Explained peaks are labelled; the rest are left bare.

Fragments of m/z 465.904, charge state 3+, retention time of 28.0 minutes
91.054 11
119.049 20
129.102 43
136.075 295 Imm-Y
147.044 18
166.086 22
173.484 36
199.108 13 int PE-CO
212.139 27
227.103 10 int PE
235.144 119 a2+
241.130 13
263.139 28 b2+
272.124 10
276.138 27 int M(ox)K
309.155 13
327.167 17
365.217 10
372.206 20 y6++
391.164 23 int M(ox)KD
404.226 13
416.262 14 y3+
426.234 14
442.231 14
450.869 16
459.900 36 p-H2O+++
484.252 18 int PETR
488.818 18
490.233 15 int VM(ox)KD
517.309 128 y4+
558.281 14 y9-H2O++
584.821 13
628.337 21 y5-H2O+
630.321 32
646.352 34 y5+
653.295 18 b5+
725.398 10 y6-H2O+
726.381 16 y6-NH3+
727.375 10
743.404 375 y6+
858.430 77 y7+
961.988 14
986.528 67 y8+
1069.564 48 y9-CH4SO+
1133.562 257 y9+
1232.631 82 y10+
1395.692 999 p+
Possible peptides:
1) YVM(ox)KDPETRQL (confident)
Mods: oxidation on M3; Calculated monoisotopic mass: 1394.6864 Da; Share of listed intensity explained: 88%; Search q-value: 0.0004; Protein: DNA replication licensing factor MCM4 (MCM4, P33991); Location: 546-556; Species: Homo sapiens; Neutral mass: 1394.690 Da; Order taken from the database: R9-L11

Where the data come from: The origin of the sample is Homo sapiens. Recorded for this sample: run type: fraction series; strain: SK-N-MC expressing HLA-A*02:01; material: cells; health: Ewing sarcoma; treatment: untreated; extract: HLA class I peptides (bb7.2 immunoprecipitation); fraction: 5. No protease was added before measurement. The mass spectrometer was Orbitrap Fusion.